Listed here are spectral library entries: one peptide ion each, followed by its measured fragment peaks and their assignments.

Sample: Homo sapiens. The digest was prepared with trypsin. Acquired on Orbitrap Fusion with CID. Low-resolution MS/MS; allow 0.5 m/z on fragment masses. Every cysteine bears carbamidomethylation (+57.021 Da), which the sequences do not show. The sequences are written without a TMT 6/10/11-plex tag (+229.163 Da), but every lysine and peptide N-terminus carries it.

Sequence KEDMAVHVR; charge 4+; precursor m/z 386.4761
175.13/4 = y1
206.27/23 = y3^2
237.18/1
255.87/7 = y4^2
273.00/4
274.24/20 = y2
275.26/2
291.42/2 = y5^2
307.53/1
357.04/21 = y6^2
359.09/4
365.30/1
369.13/2
371.81/1
372.68/1
374.59/1
376.06/4
377.84/3
380.74/2
409.25/1
411.30/36 = y3
412.31/8 = y3 13C
413.32/1
414.80/3
416.42/70 = b3^2
424.18/11 = b7^3
438.18/3
457.15/2
463.17/10
482.03/37 = b4^2
503.51/9
509.18/1
510.35/11 = y4
511.35/3 = y4 13C
516.64/1
517.53/100 = b5^2
553.03/6
567.09/45 = b6^2
581.34/3 = y5
582.29/1 = y5 13C
613.27/1
Certainty: 0.99

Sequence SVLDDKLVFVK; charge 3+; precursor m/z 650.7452
229.26/3
230.24/7
317.32/4 = b1
329.23/3
376.35/11 = y1
416.39/6 = b2
430.21/3
442.33/3
456.62/8
464.97/6
475.48/10 = y2
491.08/16
527.77/4
529.53/5 = b3
536.68/29
547.71/69
557.35/11
558.88/20 = b6^2
570.46/3
584.20/7
593.25/72
596.60/100 = y6^2
599.05/4
601.56/13
606.27/2
615.60/29 = b7^2
622.43/21 = y3
623.73/5
642.24/5
643.52/3
644.53/20 = b4
654.15/5 = y7^2
665.09/19 = b8^2
711.68/7 = y8^2
721.42/12 = y4
722.45/3 = y4 13C
724.35/3
725.39/4
738.59/18 = b9^2
743.35/25
744.50/12
759.72/44
768.16/10 = y9^2
774.07/3
788.12/13 = b10^2
797.25/7
817.58/9 = y10^2 or y5-NH3
834.38/6
840.22/3
861.07/14
888.09/12
889.58/7
896.80/65
897.75/26
898.62/29
911.34/3
912.54/3
980.29/5
981.34/5
1034.32/3
1071.23/9
1072.31/12
1184.31/7
1185.49/11
Certainty: 0.99

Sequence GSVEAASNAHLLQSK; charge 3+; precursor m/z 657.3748
230.41/4
373.08/4
376.45/16 = y1
446.41/4
447.44/5
463.52/24 = y2
464.70/8 = y2 13C
478.22/13
507.44/4
509.12/21 = b9^2
513.80/4
543.39/4
544.61/15
555.03/9
563.68/29
568.88/9
574.48/7
577.62/100 = b10^2
591.36/58 = y3
592.56/9
593.46/4
602.37/8 = b4
620.19/13
622.88/7
625.53/12
629.53/48
634.25/81 = b11^2
636.22/30
639.74/6
643.43/4
646.01/12
648.86/14
673.38/5 = b5
676.69/5
690.88/42
699.23/5
704.45/57 = y4
705.67/23
720.30/10
721.34/11
722.39/4
744.32/6 = b6
745.83/5
754.90/29 = b13^2
789.45/7
798.42/10 = b14^2
817.44/26 = y5
818.64/12 = y5 13C
899.53/4
902.66/6
906.56/4
907.36/5
908.14/7
909.08/5
945.25/6
954.38/6
956.46/4
1016.23/26
1017.64/19
1155.33/5
1156.31/7
1157.30/5
1158.32/5
1159.32/5
Certainty: 0.99